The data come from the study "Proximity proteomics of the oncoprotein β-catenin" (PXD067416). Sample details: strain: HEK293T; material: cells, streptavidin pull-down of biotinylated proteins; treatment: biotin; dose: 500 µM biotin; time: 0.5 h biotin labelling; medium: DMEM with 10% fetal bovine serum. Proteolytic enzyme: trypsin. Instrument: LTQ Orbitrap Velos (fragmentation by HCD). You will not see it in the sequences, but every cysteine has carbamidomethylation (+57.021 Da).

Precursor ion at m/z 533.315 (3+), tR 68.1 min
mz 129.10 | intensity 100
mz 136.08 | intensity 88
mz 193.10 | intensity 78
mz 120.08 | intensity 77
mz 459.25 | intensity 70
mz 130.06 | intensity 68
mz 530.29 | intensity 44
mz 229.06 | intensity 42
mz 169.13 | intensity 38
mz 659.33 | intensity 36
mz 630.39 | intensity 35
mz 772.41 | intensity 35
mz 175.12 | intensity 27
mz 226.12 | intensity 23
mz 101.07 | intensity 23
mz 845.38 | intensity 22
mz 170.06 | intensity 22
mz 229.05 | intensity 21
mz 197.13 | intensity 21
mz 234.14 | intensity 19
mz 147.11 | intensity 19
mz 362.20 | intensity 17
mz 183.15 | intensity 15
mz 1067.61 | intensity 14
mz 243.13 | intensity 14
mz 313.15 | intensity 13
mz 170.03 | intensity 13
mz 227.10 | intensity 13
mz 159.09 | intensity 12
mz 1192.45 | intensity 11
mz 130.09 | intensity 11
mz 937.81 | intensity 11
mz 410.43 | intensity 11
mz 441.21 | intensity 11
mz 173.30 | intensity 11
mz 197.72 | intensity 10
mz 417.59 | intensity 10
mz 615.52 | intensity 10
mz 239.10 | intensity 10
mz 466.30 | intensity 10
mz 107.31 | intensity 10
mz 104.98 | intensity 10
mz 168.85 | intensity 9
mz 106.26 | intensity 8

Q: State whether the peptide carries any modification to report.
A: Modifications to report: none.

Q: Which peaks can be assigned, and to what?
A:
- y1, 147.11
- y2, 234.14
- y4, 362.20
- y5, 459.25
- y6, 530.29
- y7, 659.33
- y8, 772.41
- b5, 630.39
- y1-H2O, 129.10
- y1-NH3, 130.09
- b3-H2O++, 169.13
- internal-APG, 226.12
- internal-PGAS, 313.15
- imm Q, 101.07
- imm F, 120.08

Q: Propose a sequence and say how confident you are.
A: LKIFQPVIEAPGASK [0.99]

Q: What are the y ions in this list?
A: y1, y2, y4, y5, y6, y7 and y8.